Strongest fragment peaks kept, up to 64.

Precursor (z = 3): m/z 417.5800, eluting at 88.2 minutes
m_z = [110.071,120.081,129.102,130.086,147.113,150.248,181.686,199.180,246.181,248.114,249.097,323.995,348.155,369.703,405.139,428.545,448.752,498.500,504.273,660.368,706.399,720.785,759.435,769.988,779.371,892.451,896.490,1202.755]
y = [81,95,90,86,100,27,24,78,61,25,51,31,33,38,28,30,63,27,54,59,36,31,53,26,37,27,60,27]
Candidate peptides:
1. LLQHVWDIVK (confidence 0.99)
Modified residues: none; Chemical formula: C60H95N15O14; Monoisotopic mass: 1249.7183 Da; Precursor error: -0.1 ppm; Matched intensity: 59%; Cleavages seen: 6 of 9; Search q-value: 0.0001
Assigned peaks:
immonium H 110.07
y1-H2O 129.10
y1-NH3 130.09
y1 147.11
a2 199.18
y2 246.18
y7++ 448.75
y8-NH3++ 504.27
y5 660.37
y6 759.44
b7 892.45
y7 896.49

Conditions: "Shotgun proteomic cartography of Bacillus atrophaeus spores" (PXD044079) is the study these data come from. Derived from Bacillus atrophaeus ATCC 9372. Conditions of this sample: strain: ATCC 9372; material: spores; extract: SDS-PAGE single band, trypsin digest. Peptides were produced with trypsin as the protease. The spectra were recorded on Q Exactive HF.